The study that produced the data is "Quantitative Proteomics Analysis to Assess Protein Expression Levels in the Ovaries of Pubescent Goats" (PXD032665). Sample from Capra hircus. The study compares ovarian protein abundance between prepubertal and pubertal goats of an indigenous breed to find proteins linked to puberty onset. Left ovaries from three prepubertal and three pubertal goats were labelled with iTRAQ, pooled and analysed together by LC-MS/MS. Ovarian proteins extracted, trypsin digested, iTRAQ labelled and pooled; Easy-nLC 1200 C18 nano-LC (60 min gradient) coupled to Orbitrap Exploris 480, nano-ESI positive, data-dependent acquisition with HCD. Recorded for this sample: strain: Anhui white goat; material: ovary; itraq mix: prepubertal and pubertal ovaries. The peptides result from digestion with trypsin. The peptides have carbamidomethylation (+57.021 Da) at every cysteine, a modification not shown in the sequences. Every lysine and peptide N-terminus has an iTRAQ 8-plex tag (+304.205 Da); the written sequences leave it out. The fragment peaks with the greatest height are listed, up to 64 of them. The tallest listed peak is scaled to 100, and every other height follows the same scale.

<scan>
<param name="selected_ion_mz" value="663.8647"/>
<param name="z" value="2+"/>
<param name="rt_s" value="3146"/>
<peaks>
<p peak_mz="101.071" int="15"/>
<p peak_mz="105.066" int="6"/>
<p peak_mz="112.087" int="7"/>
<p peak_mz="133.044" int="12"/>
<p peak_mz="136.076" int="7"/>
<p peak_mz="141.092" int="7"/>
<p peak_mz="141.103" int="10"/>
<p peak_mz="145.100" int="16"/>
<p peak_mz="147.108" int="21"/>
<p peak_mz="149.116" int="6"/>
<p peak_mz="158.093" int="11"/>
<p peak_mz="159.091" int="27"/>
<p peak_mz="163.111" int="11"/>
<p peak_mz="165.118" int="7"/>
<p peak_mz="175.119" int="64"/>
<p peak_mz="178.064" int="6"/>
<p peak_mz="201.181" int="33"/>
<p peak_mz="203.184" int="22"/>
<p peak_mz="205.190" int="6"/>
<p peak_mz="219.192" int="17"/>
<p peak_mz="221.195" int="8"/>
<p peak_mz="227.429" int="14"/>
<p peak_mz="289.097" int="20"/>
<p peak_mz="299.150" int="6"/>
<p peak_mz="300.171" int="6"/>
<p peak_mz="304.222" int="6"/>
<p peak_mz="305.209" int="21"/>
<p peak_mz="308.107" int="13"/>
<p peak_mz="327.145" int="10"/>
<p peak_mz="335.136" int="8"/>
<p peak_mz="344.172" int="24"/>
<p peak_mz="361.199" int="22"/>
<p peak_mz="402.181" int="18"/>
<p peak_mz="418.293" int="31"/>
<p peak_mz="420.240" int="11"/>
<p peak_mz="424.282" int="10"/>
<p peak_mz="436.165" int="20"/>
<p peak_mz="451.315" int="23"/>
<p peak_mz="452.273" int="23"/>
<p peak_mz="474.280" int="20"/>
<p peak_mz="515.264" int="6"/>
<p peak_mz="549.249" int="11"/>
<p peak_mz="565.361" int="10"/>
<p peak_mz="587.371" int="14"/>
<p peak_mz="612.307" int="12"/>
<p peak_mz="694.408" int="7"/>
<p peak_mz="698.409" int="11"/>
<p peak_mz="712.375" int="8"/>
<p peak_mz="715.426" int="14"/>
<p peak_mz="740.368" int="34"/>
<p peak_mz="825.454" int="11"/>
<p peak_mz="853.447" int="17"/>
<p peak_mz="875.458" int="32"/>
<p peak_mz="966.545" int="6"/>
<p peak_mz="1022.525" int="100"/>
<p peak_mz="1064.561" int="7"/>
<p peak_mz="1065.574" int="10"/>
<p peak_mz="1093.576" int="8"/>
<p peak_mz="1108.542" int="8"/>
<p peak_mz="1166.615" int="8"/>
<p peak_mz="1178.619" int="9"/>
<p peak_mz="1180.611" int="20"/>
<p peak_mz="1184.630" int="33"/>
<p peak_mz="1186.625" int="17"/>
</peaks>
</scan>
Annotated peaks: {"175.119": "y1", "361.199": "y2", "474.280": "y3", "587.371": "y4", "715.426": "y5", "875.458": "y6", "452.273": "b1", "612.307": "b2", "740.368": "b3", "853.447": "b4", "966.545": "b5", "158.093": "y1-NH3", "344.172": "y2-NH3", "698.409": "y5-NH3", "424.282": "a1", "712.375": "a3", "825.454": "a4", "402.181": "int. CQL", "515.264": "int. CQLL", "101.071": "Q immonium", "112.087": "R-NH3 immonium", "133.044": "C(cam) immonium", "159.091": "W immonium"}
Plausible peptides:
1. FCQLLWR, confident, 99%
Modified residues: only the fixed ones
Chemical formula: C55[13C]7H95N16[15N]O13S
Share of listed intensity explained: 40%
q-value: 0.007
Order taken from the database: none